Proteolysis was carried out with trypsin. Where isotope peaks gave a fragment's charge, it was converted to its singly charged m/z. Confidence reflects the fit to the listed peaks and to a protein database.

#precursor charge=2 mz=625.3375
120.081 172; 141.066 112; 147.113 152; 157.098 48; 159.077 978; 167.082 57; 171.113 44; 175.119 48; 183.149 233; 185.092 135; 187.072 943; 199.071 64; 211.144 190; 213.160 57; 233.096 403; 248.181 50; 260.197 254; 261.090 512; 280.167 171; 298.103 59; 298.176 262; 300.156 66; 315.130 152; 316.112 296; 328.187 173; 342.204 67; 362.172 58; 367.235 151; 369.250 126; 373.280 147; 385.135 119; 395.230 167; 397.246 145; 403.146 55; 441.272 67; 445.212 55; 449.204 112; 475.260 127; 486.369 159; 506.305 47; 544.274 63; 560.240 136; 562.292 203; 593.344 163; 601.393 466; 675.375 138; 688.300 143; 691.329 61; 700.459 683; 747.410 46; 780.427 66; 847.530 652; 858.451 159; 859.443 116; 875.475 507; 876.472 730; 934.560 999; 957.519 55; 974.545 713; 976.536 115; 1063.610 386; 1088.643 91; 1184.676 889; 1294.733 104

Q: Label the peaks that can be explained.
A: [(147.113, "y1 +K"), (260.197, "y2 +I"), (373.280, "y3 +I"), (486.369, "y4 +L"), (601.393, "y5 +D"), (700.459, "y6 +V"), (847.530, "y7 +F"), (934.560, "y8 +S"), (1063.610, "y9 +E"), (187.072, "b2 +DA"), (316.112, "b3 +E"), (403.146, "b4 +S"), (298.103, "b3-H2O"), (385.135, "b4-H2O"), (159.077, "a2"), (328.187, "int. VDL"), (342.204, "int. DLI"), (362.172, "int. FVD"), (441.272, "int. VDLI"), (449.204, "int. SFVD"), (120.081, "immonium F")]

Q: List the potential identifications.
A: DAESFVDLIIK
Confidence: confident

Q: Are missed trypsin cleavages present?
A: No.

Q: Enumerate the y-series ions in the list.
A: y1, y2, y3, y4, y5, y6, y7, y8 and y9.